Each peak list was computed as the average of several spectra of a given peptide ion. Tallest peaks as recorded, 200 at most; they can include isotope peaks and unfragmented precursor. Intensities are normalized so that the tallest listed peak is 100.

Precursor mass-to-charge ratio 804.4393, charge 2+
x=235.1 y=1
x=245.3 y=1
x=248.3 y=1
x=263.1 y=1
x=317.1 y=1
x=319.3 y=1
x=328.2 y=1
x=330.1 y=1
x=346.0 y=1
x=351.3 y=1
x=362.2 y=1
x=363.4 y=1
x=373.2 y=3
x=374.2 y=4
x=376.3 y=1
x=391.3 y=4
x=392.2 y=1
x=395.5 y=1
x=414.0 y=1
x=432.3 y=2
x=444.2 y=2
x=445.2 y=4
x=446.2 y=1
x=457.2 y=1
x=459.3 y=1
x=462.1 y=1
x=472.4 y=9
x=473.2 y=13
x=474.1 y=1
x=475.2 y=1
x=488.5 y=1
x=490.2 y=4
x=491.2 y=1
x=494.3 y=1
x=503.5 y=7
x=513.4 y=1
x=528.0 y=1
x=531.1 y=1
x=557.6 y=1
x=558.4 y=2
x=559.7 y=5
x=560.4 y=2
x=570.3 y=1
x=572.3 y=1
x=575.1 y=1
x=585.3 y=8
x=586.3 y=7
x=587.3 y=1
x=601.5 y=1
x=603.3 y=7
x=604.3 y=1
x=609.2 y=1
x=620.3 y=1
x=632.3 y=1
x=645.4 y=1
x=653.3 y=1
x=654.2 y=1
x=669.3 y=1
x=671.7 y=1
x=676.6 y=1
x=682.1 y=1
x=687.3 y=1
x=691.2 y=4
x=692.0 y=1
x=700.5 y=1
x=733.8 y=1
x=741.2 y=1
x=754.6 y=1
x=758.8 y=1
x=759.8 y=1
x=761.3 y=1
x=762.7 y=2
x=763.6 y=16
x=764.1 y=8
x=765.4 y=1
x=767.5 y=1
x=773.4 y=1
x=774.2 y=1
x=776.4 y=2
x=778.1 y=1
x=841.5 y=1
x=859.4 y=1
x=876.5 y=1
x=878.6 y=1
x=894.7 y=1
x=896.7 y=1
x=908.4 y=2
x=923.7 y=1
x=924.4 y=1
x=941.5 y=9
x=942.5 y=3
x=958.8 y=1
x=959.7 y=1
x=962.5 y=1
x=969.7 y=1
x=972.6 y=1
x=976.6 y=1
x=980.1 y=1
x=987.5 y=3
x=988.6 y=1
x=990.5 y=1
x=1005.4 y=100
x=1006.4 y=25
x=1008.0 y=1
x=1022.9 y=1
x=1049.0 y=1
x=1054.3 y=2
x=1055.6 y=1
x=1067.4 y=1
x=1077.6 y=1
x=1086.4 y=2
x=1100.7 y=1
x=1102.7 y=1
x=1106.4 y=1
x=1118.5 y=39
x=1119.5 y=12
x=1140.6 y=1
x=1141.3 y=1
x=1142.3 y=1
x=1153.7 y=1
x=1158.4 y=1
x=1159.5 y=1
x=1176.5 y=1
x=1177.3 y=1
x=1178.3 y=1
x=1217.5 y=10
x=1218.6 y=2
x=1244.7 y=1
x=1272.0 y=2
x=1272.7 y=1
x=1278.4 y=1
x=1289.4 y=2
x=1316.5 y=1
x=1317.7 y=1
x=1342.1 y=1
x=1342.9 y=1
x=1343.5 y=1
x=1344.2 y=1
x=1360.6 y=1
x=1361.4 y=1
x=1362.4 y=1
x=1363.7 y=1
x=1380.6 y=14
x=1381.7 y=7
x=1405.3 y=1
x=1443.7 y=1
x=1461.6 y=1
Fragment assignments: 373.2 -> b3-H2O+ | 374.2 -> b3-NH3+ | 473.2 -> b4-NH3+ | 474.1 -> b4-NH3+ isotope | 490.2 -> b4+ | 491.2 -> b4+ isotope | 559.7 -> y10++ | 585.3 -> b5-H2O+ | 603.3 -> b5+ | 604.3 -> b5+ isotope | 987.5 -> y9-H2O+ | 988.6 -> y9-H2O+ isotope | 1005.4 -> y9+ | 1006.4 -> y9+ isotope | 1118.5 -> y10+ | 1119.5 -> y10+ isotope | 1217.5 -> y11+ | 1218.6 -> y11+ isotope | 1380.6 -> y12+ | 1381.7 -> y12+ isotope
Call: QVYVLPM[+15.9949]ETVLATK (99%)
Mods: oxidation on M7
Monoisotopic mass: 1606.8640 Da
Intensity explained: 61%
Bonds covered: 4 of 13
From protein: Putative leucine--tRNA ligase, cytoplasmic (lrs1, Q10490)
Taxon: Schizosaccharomyces pombe

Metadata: Taxon: Schizosaccharomyces pombe. Fragmentation: CID. Fragment masses are of low resolution, good to about 0.5 m/z.